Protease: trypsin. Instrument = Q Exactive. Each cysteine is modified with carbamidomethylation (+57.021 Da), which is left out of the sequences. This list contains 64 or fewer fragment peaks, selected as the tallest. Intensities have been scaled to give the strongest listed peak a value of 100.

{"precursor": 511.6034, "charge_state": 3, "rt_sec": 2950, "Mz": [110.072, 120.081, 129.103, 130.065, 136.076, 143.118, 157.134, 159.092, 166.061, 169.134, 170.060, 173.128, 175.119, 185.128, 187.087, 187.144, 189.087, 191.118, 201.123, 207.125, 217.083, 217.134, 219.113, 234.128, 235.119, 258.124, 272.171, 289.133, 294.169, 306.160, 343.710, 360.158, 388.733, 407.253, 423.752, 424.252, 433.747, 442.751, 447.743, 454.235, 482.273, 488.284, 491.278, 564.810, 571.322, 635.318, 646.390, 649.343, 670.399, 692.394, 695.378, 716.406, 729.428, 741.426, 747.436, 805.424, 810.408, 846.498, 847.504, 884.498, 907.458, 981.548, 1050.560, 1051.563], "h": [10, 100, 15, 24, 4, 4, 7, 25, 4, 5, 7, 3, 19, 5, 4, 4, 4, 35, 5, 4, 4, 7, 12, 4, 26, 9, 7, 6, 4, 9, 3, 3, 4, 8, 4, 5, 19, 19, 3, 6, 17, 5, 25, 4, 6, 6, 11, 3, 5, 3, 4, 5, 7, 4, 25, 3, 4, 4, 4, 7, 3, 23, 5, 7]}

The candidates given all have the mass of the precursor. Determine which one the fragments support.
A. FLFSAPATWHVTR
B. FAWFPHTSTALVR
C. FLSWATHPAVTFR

Answer: B
The b and y ion matches total 1 for A, 9 for B and 1 for C.

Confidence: 99%
Assignments:
- 120.081: F immonium
- 191.118: a2
- 235.119: internal-PH
- 491.278: y9^2+
- 159.092: W immonium
- 747.436: y7
- 981.548: y9
- 433.747: y8-H2O^2+
- 175.119: y1
- 442.751: y8^2+
- 482.273: y9-H2O^2+
- 219.113: b2
- 646.390: y6
- 110.072: H immonium
- 258.124: internal-AW
- 884.498: y8
- 157.134: internal-AL-CO
- 729.428: y7-H2O
- 185.128: internal-AL
- 564.810: y10^2+
- 189.087: internal-TS
- 207.125: internal-PH-CO
- 649.343: y11-NH3^2+